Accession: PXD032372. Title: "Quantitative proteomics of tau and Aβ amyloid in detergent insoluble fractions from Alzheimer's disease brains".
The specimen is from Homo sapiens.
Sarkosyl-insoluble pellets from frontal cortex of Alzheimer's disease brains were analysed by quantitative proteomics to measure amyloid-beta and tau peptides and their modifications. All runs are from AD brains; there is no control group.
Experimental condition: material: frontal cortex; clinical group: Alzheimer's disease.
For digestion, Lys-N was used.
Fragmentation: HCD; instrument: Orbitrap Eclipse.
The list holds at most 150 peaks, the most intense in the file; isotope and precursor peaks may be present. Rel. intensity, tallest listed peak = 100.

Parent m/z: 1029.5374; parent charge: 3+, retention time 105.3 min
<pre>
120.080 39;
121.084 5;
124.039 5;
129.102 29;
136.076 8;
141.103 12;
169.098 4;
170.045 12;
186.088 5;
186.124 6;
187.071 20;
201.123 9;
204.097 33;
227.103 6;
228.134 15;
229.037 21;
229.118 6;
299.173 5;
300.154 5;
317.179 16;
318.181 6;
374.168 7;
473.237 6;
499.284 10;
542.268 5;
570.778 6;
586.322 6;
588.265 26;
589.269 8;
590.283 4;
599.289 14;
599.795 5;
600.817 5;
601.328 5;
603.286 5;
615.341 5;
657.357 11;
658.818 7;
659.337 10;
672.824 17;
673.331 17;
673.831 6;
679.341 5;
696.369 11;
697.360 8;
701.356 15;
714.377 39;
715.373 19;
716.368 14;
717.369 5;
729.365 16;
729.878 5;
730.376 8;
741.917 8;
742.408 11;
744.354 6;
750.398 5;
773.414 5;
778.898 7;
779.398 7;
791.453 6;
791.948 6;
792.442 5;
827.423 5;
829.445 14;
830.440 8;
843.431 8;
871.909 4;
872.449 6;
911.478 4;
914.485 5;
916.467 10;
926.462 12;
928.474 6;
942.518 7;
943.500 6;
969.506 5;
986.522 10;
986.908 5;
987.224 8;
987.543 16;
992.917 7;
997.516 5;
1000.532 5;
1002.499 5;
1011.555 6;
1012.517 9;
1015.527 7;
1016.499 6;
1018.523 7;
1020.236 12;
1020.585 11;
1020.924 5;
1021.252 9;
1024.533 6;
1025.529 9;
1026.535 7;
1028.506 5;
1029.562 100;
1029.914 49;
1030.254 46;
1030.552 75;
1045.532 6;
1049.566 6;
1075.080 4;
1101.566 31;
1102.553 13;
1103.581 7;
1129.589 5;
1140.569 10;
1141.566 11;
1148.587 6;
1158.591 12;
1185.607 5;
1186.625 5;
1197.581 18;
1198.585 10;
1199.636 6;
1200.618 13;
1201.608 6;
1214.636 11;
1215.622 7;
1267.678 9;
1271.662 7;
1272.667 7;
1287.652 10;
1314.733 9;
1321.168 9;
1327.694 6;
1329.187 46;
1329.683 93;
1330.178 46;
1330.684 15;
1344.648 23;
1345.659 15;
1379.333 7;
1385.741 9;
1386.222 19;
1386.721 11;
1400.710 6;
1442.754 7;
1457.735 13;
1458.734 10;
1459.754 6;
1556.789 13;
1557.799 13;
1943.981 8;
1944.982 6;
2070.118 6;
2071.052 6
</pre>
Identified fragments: 120.080 is immonium F, 121.084 is immonium F M+1, 186.088 is y2-H2O, 187.071 is y2-NH3, 204.097 is y2, 299.173 is y3-H2O, 300.154 is y3-NH3, 317.179 is y3, 318.181 is internal GFL, 374.168 is internal PEF, 473.237 is internal PEFV, 499.284 is b4, 570.778 is b10++, 586.322 is b5, 588.265 is internal PEFVD, 589.269 is internal PEFVD M+1, 590.283 is b11-H2O++, 599.289 is b11++, 599.795 is b11++ M+1, 672.824 is b12++, 673.331 is b12++ M+1, 673.831 is b12++ M+2, 696.369 is b6-H2O, 697.360 is b6-NH3, 714.377 is b6, 729.365 is b13++, 773.414 is y7-H2O, 778.898 is b14++, 779.398 is b14++ M+1, 827.423 is b16-NH3++, 926.462 is b8, 1025.529 is b9, 1026.535 is b9 M+1, 1075.080 is b21-H2O++, 1129.589 is y22-H2O++, 1140.569 is b10, 1141.566 is b10 M+1, 1148.587 is b22++, 1197.581 is b11, 1198.585 is b11 M+1, 1271.662 is b24++, 1321.168 is y26-H2O++, 1329.187 is b25++, 1329.683 is b25++ M+1, 1330.178 is b25++ M+2, 1330.684 is b25++ M+3, 1344.648 is b12, 1345.659 is b12 M+1, 1385.741 is b26++, 1457.735 is b13, 1458.734 is b13 M+1, 1556.789 is b14, 1557.799 is b14 M+1, 2070.118 is b20
Peptide matches:
1) KE[+57.0215]LASQPDVDGFLVGGASLKPEFVDIINA (prob. 35%)
2) K[+57.0215]ELASQPDVDGFLVGGASLKPEFVDIINA (prob. 25%)
3) [+57.0215]-KELASQPDVDGFLVGGASLKPEFVDIINA (prob. 20%)
Protein's organism: Homo sapiens